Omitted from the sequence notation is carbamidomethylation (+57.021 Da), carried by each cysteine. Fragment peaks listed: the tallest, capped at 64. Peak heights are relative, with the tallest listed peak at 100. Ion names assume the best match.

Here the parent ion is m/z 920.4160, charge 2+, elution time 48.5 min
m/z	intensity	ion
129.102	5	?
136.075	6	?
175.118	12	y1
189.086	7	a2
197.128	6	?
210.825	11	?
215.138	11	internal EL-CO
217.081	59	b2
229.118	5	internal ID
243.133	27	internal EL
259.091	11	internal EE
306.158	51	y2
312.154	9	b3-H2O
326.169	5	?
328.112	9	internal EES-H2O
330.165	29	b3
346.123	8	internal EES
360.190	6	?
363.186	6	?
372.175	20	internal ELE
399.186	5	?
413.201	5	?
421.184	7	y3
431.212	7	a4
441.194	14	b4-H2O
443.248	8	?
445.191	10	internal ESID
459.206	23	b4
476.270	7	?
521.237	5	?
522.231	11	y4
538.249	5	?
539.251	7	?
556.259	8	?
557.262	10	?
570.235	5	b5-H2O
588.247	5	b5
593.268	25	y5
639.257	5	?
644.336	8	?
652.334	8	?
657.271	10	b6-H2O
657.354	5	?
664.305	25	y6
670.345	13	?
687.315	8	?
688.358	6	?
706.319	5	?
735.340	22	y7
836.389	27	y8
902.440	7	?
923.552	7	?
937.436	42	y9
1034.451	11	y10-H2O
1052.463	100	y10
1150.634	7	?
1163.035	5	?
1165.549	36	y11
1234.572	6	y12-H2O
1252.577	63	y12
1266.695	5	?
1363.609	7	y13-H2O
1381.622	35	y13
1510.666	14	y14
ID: SELEESIDTTAAATDMR
How sure: high, 99%
PTMs: none
Molecular formula: C73H122N20O33S
Theoretical neutral mass: 1838.8204 Da
Backbone bonds with an ion: 15 of 16
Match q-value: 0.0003
Protein match: Myosin-10-like (LOC116307794, A0A6P8J216)
Order not shown by the fragments: S1-E2

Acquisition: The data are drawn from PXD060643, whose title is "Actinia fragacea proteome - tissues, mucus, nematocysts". The analysed material came from Actinia fragacea. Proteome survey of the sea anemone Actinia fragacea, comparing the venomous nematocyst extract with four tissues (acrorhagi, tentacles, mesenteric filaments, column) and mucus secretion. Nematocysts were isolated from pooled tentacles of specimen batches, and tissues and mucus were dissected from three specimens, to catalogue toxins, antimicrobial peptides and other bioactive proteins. Recorded for this sample: extract: SDT buffer protein extract, trypsin digest. Protease: trypsin. The spectra were recorded on Q Exactive HF.